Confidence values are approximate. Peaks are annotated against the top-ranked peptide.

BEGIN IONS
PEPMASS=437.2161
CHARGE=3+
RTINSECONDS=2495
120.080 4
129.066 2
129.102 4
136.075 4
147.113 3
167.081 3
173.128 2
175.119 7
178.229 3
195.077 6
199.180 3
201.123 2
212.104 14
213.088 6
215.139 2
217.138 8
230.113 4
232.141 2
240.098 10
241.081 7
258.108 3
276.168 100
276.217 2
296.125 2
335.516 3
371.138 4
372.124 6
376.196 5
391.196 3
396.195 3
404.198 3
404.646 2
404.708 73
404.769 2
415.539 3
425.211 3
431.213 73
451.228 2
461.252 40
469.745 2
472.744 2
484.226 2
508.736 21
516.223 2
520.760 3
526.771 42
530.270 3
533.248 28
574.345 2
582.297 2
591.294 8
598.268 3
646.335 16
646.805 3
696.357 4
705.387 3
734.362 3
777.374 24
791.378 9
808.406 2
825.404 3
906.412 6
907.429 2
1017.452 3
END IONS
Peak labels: 175.119 [y1 +R]; 276.168 [y2 +T]; 391.196 [y3 +D]; 376.196 [y6++ +GFR]; 808.406 [y7 +G]; 404.708 [y7++]; 461.252 [y8++ +I]; 526.771 [y9++ +M]; 591.294 [y10++ +E]; 258.108 [b2 +QE]; 530.270 [y4-NH3]; 734.362 [y6-NH3]; 791.378 [y7-NH3]; 396.195 [y7-NH3++]; 240.098 [b2-H2O]; 241.081 [b2-NH3]; 371.138 [b3-H2O]; 372.124 [b3-NH3]; 484.226 [b4-H2O]; 598.268 [b6-H2O]; 451.228 [b8-H2O++]; 1017.452 [b9-NH3]; 508.736 [b9-H2O++]; 230.113 [a2]; 431.213 [prec-H2O+++]; 120.080 [imm F]
Rank 1: QEMIGGFRDTR - 99%
Formula: C54H88N18O18S
Precursor error: +1.5 ppm
Intensity explained: 70%
Bonds covered: 8 of 10
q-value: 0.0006
Source protein: Complement C3 (C3, Q2UVX4)
Residues: 1126-1136
Taxon: Bos taurus
Order taken from the database: G6-R8

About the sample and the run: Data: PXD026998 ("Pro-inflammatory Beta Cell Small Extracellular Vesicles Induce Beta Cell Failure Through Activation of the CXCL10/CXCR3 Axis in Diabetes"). Taxon: Mus musculus. Digestion enzyme: trypsin. Data were collected with HCD fragmentation on Orbitrap Fusion Lumos.